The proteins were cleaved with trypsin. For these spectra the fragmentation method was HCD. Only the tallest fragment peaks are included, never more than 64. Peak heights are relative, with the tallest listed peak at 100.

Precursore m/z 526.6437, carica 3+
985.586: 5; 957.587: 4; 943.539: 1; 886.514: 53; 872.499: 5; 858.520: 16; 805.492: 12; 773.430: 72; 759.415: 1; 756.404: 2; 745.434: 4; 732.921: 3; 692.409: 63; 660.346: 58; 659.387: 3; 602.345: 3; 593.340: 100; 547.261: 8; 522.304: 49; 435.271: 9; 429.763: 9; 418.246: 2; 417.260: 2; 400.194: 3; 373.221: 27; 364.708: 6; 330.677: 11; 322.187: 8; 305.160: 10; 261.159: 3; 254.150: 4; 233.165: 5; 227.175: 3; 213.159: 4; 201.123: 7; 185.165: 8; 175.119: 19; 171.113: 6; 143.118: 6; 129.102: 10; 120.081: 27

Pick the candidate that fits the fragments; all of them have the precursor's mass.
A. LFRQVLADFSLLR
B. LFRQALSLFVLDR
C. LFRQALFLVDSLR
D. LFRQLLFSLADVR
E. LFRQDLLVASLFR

Candidate E: LFRQDLLVASLFR. Matched ions (b and y): 6 for A, 5 for B, 6 for C, 5 for D and 16 for E.

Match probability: 99%
Ion assignments: [(175.119, "y1"), (322.187, "y2"), (435.271, "y3"), (522.304, "y4"), (593.340, "y5"), (692.409, "y6"), (805.492, "y7"), (659.387, "y11++"), (732.921, "y12++"), (261.159, "b2"), (417.260, "b3"), (660.346, "b5"), (330.677, "b5++"), (773.430, "b6"), (886.514, "b7"), (985.586, "b8"), (305.160, "y2-NH3"), (418.246, "y3-NH3"), (756.404, "b6-NH3"), (233.165, "a2"), (745.434, "a6"), (858.520, "a7"), (957.587, "a8"), (143.118, "int VA-CO"), (171.113, "int VA"), (185.165, "int LV-CO"), (201.123, "int SL"), (213.159, "int LV"), (227.175, "int LL"), (400.194, "int RQD"), (547.261, "int FRQD"), (120.081, "Imm-F")]